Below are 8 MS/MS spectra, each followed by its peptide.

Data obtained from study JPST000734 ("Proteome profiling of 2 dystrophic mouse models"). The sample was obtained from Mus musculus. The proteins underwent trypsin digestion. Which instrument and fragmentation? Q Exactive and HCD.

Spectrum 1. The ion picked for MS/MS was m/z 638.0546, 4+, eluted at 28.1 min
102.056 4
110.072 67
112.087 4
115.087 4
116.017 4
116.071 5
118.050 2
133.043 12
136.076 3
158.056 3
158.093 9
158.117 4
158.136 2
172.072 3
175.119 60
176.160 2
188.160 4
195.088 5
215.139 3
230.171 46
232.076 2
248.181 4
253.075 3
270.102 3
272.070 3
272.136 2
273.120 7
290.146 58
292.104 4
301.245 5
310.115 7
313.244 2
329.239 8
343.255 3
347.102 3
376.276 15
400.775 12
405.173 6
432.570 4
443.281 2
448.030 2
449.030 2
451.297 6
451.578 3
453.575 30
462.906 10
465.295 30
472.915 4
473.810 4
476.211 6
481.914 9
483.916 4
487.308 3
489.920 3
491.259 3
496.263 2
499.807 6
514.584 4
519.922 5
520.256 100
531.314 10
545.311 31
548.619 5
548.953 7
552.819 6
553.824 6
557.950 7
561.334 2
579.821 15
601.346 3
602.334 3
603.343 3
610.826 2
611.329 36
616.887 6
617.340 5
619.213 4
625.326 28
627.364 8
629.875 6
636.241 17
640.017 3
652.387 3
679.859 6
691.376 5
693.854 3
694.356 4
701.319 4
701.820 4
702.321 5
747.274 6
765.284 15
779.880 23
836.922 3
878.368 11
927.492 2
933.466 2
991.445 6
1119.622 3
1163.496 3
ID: [TMT6plex]-VNK[TMT6plex]EC[Carbamidomethyl]C[Carbamidomethyl]HGDLLEC[Carbamidomethyl]ADDR
Assignment confidence: 0.99
Other contenders: none close
Assigned peaks:
mz,ion
102.056,imm. E
110.072,imm. H
112.087,imm. R-NH3
133.043,imm. C(cam)
158.093,y1-NH3+
175.119,y1+
195.088,int. HG
230.171,whole tag
232.076,int. C[Carbamidomethyl]A
272.136,y2-H2O+
273.120,y2-NH3+
290.146,y2+
301.245,a1+
310.115,int. HGD
329.239,b1+
347.102,int. C[Carbamidomethyl]AD
400.775,b3++
405.173,y3+
443.281,b2+
462.906,b7+++
465.295,b4++
476.211,y4+
481.914,b8+++
487.308,int. K[TMT6plex]E
520.256,b9+++
545.311,b5++
557.950,b10+++
619.213,y5-NH3+
625.326,b6++
636.241,y5+
693.854,b7++
694.356,b7++ isotope
747.274,y6-H2O+
765.284,y6+
779.880,b9++
878.368,y7+
991.445,y8+
1163.496,y10+

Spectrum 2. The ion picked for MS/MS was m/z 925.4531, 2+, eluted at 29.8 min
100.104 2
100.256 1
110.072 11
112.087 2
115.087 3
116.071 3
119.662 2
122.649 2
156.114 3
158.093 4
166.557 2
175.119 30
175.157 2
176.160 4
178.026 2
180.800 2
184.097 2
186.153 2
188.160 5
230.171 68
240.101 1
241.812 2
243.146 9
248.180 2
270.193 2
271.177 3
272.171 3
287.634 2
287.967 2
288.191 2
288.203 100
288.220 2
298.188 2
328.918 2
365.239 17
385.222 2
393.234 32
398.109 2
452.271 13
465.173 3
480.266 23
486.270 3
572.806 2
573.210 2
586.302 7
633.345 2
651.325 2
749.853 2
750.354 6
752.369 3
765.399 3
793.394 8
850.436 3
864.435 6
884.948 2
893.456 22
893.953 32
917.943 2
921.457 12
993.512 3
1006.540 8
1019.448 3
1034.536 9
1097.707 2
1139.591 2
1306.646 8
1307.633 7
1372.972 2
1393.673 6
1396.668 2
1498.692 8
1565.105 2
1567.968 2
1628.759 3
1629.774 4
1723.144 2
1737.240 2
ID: [TMT6plex]-YSPSEAGLHEM[Oxidation]DIR
Assignment confidence: 0.99
Other contenders: none close
Assigned peaks:
mz,ion
110.072,imm. H
112.087,imm. R-NH3
158.093,y1-NH3+
175.119,y1+
230.171,whole tag
270.193,y2-H2O+
271.177,y2-NH3+
288.203,y2+
365.239,a1+
385.222,y3-H2O+
393.234,b1+
452.271,a2+
480.266,b2+
486.270,y4-CH4SO+
586.302,b9++
752.369,y6-CH4SO+
765.399,a5+
793.394,b5+
864.435,b6+
893.456,a7+
921.457,b7+
993.512,y9-CH4SO+
1006.540,a8+
1034.536,b8+
1306.646,y12-CH4SO+
1393.673,y13-CH4SO+

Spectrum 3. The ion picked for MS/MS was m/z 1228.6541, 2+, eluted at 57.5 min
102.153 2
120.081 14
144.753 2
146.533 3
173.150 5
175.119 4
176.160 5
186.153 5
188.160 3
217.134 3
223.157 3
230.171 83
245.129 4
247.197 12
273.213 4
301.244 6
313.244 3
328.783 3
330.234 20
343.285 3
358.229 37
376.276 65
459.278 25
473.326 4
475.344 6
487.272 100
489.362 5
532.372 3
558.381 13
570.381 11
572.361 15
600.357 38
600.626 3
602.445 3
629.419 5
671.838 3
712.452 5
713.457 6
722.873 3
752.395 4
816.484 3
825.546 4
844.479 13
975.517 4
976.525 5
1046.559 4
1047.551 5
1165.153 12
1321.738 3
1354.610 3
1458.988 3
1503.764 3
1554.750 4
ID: [TMT6plex]-QELPFMATENIIM[Oxidation]AM[Oxidation]VK[TMT6plex]
Assignment confidence: 0.99
Other contenders: none close
Assigned peaks:
mz,ion
120.081,imm. F
217.134,int. PF-CO
230.171,whole tag
245.129,int. PF
330.234,a1+
358.229,b1+
376.276,y1+
459.278,a2+
475.344,y2+
487.272,b2+
558.381,y3-CH4SO+
572.361,a3+
600.357,b3+
629.419,y4-CH4SO+
816.484,a5+
844.479,b5+
975.517,b6+
976.525,y15-H2O++
1046.559,b7+
1503.764,b11+

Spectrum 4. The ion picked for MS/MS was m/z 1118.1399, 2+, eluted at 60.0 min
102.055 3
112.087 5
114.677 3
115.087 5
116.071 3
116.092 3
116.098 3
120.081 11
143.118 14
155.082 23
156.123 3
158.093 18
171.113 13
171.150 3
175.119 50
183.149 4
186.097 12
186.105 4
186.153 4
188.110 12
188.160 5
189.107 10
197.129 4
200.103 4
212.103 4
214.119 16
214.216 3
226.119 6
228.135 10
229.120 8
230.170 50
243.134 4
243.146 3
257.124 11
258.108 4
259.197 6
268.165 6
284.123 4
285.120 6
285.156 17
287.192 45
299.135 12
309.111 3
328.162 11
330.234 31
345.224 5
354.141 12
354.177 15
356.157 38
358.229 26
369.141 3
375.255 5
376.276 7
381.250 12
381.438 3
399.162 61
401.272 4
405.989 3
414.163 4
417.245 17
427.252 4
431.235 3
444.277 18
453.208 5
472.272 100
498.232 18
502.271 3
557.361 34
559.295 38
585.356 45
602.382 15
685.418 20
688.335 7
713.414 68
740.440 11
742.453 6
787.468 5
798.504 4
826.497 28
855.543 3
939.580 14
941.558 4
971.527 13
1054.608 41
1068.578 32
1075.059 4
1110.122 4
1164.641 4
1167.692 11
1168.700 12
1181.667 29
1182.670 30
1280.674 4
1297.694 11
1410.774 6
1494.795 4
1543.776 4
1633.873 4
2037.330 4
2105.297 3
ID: [TMT6plex]-GANIQLLDLPGIIEGAAQGR
Assignment confidence: 0.99
Other contenders: none close
Assigned peaks:
mz,ion
102.055,imm. E
112.087,imm. R-NH3
143.118,int. GI-CO
155.082,int. PG
158.093,y1-NH3+
171.113,int. GI
175.119,y1+
200.103,int. AQ
228.135,int. NI
229.120,int. LD
230.170,whole tag
243.134,int. IE
257.124,int. AQG
258.108,int. EGA
259.197,a1+
268.165,int. LPG
287.192,b1+
328.162,int. GAAQ
330.234,a2+
358.229,b2+
381.250,int. LPGI
431.235,y4+
444.277,a3+
472.272,b3+
502.271,y5+
557.361,a4+
559.295,y6+
585.356,b4+
685.418,a5+
688.335,y7+
713.414,b5+
798.504,a6+
826.497,b6+
939.580,b7+
971.527,y10+
1054.608,b8+
1068.578,y11+
1164.641,y12-NH3+
1167.692,b9+
1168.700,b9+ isotope
1181.667,y12+
1182.670,y12+ isotope

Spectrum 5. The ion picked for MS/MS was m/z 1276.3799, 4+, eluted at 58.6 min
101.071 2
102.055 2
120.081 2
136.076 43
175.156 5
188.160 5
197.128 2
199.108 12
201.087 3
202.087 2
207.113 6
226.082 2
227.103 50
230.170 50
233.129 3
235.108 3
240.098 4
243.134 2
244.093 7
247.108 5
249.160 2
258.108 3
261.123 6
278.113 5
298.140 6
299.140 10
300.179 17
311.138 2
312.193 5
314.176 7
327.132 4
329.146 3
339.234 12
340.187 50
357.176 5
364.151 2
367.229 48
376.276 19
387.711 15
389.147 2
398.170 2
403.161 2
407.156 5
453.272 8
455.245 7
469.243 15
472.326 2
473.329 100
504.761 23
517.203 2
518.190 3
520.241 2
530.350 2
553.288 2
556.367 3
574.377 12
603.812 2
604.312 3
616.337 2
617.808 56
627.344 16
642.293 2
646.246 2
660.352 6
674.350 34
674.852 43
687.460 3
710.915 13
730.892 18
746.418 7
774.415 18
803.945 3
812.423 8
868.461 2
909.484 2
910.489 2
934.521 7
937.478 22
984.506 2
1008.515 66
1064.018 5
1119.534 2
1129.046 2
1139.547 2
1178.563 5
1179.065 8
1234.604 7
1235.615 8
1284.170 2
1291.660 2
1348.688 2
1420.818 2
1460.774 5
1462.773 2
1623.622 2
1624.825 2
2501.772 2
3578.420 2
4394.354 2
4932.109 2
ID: [TMT6plex]-HPYFYAPELLYYAEQYNEILTQC[Carbamidomethyl]C[Carbamidomethyl]AEADK[TMT6plex]ESC[Carbamidomethyl]LTPK[TMT6plex]
Assignment confidence: 0.99
Other contenders: none close
Assigned peaks:
mz,ion
101.071,imm. Q
102.055,imm. E
120.081,imm. F
136.076,imm. Y
199.108,int. TP
201.087,int. AE
207.113,int. YA-CO
226.082,int. NE-H2O
227.103,int. PE
230.170,whole tag
233.129,int. PY-CO
235.108,int. YA
240.098,int. EQ-H2O
243.134,int. EL
244.093,int. NE
258.108,int. EQ
261.123,int. PY
278.113,int. YN
298.140,int. APE
299.140,int. YY-CO
311.138,int. YF
312.193,int. LTP
314.176,b3++
327.132,int. YY
329.146,int. AEQ
339.234,a1+
340.187,int. PEL
357.176,int. NEI
364.151,int. YAE
367.229,b1+
376.276,y1+
387.711,b4++
389.147,int. YNE-H2O
398.170,int. YYA
407.156,int. YNE
453.272,int. PELL
469.243,b5++
473.329,y2+
504.761,b6++
520.241,int. YNEI
553.288,b7++
556.367,y3-H2O+
574.377,y3+
616.337,int. PELLY
617.808,b8++
627.344,b3+
642.293,int. PYFYA
674.350,b9++
674.852,b9++ isotope
687.460,y4+
710.915,y8++
730.892,b10++
746.418,a4+
774.415,b4+
803.945,y10++
812.423,b11++
868.461,y11++
909.484,a5+
934.521,y6+
937.478,b5+
1008.515,b6+
1064.018,y14++
1119.534,y15-NH3++
1139.547,b16++
1178.563,y16++
1179.065,y16++ isotope
1234.604,b8+
1235.615,b8+ isotope
1291.660,y18++
1420.818,y8+
1460.774,b10+

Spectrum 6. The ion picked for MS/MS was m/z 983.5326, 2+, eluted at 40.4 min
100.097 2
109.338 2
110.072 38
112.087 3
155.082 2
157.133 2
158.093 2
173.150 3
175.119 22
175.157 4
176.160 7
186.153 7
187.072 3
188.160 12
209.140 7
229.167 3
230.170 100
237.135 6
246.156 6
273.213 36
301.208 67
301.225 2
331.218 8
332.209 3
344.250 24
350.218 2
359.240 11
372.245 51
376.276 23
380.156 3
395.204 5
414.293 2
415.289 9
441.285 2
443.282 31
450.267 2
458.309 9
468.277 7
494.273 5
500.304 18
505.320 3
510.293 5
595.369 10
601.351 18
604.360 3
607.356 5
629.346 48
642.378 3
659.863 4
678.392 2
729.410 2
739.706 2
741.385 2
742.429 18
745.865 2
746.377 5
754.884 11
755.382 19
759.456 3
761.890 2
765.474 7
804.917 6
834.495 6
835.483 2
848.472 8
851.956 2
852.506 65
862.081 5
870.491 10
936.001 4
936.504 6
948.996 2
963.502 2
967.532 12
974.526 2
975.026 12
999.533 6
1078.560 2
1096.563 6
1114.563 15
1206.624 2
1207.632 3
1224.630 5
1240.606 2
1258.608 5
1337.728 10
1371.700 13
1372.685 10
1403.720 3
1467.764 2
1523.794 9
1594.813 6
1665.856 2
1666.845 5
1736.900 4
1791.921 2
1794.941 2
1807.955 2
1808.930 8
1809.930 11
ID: [TMT6plex]-AAAGELQEDSGLHVLAR
Assignment confidence: 0.99
Other contenders: none close
Assigned peaks:
mz,ion
110.072,imm. H
112.087,imm. R-NH3
158.093,y1-NH3+
175.119,y1+
187.072,int. GE
209.140,int. HV-CO
230.170,whole tag
237.135,int. HV
246.156,y2+
273.213,a1+
301.208,b1+
344.250,a2+
350.218,int. LHV
359.240,y3+
372.245,b2+
395.204,int. SGLH
415.289,a3+
441.285,y4-NH3+
443.282,b3+
458.309,y4+
500.304,b4+
595.369,y5+
601.351,a5+
629.346,b5+
742.429,b6+
754.884,b13++
755.382,b13++ isotope
765.474,y7+
834.495,y8-H2O+
835.483,y8-NH3+
851.956,b15-H2O++
852.506,y8+
870.491,b7+
967.532,y9+
974.526,p-H2O++
975.026,p-NH3++
999.533,b8+
1078.560,y10-H2O+
1114.563,b9+
1206.624,y11-H2O+
1207.632,y11-H2O+ isotope
1224.630,y11+
1240.606,b11-H2O+
1258.608,b11+
1337.728,y12+
1371.700,b12+
1523.794,y14+
1594.813,y15+
1665.856,y16+

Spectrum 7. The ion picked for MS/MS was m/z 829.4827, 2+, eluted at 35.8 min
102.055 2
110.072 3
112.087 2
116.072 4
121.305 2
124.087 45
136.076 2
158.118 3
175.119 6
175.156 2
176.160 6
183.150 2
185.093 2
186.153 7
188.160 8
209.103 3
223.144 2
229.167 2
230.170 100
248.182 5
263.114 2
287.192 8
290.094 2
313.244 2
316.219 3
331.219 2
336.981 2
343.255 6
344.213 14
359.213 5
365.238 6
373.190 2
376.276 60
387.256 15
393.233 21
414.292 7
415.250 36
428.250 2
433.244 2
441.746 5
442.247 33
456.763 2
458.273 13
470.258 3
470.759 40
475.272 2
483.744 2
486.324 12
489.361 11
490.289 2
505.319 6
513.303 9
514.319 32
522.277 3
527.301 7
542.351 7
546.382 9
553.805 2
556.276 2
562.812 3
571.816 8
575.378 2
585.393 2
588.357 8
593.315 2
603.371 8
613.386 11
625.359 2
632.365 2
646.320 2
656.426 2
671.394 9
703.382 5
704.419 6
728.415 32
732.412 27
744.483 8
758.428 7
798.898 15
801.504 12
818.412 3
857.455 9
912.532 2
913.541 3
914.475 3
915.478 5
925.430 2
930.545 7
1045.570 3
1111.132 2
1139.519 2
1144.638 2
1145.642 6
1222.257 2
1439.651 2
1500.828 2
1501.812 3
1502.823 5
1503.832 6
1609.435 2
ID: [TMT6plex]-GGAVVDEGPTGIK[TMT6plex]
Assignment confidence: 0.99
Other contenders: none close
Assigned peaks:
mz,ion
102.055,imm. E
230.170,whole tag
287.192,b1+
316.219,a2+
344.213,b2+
376.276,y1+
387.256,a3+
415.250,b3+
486.324,a4+
489.361,y2+
514.319,b4+
546.382,y3+
585.393,a5+
613.386,b5+
728.415,b6+
744.483,y5+
801.504,y6+
857.455,b7+
912.532,y7-H2O+
914.475,b8+
930.545,y7+
1045.570,y8+
1144.638,y9+

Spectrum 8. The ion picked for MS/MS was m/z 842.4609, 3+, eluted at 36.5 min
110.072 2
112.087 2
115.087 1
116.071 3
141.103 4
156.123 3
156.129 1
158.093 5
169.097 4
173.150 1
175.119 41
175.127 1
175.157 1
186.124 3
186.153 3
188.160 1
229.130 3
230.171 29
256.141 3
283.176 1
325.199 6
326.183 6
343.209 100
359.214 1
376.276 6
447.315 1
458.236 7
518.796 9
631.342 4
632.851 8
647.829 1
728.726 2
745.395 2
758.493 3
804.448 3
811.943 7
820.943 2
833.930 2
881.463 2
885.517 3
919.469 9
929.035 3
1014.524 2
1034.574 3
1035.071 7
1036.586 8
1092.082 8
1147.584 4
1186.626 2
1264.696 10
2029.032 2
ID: [TMT6plex]-NGK[TMT6plex]YDLDFK[TMT6plex]SPDDPAR
Assignment confidence: 0.90
Other contenders: none close
Assigned peaks:
mz,ion
112.087,imm. R-NH3
141.103,int. PA-CO
158.093,y1-NH3+
169.097,int. PA
175.119,y1+
229.130,y2-NH3+
230.171,whole tag
325.199,y3-H2O+
326.183,y3-NH3+
343.209,y3+
458.236,y4+
518.796,b5++
631.342,y9++
632.851,b7++
745.395,y11++
758.493,b3+
1034.574,b12++
1035.071,b12++ isotope
1036.586,b5+
1092.082,b13++
1264.696,b7+